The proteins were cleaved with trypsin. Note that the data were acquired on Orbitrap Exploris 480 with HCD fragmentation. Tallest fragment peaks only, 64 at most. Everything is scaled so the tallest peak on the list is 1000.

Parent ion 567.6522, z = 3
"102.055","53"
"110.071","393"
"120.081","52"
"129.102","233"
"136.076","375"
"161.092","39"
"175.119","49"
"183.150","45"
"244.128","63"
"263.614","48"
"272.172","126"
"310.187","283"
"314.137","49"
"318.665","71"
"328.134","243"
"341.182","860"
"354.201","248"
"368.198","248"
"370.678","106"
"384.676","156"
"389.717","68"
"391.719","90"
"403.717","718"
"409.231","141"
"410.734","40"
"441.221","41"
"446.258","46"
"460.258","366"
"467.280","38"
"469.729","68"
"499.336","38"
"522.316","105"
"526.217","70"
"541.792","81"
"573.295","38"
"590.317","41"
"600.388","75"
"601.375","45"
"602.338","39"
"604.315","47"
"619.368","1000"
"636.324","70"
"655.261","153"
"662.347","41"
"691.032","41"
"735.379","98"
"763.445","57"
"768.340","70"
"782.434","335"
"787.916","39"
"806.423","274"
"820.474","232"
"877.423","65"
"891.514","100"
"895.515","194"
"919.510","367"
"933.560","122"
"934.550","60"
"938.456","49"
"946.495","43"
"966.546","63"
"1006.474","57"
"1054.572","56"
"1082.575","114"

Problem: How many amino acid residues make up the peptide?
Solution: Residue count: 14.

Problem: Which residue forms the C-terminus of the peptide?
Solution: It is arginine (R).

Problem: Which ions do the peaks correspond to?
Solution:
E immonium 102.055
H immonium 110.071
Y immonium 136.076
y1 175.119
y2 272.172
y5²⁺ 310.187
b5²⁺ 318.665
b6²⁺ 368.198
y6²⁺ 391.719
b7²⁺ 403.717
y3 409.231
b8²⁺ 460.258
y4 522.316
b9²⁺ 541.792
b10²⁺ 590.317
y5-NH3 602.338
y5 619.368
b5 636.324
y6 782.434
b7 806.423
a8 891.514
y7 895.515
b8 919.510
y8 966.546
a9 1054.572
b9 1082.575

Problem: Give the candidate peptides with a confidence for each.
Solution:
1. HVRENVALYPIHPR, 0.99

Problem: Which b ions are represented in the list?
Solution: b5, b6, b7, b8, b9 and b10.

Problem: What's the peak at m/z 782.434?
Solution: The peak at m/z 782.434 belongs to y6, i.e. the last 6 residues (YPIHPR), charge 1+.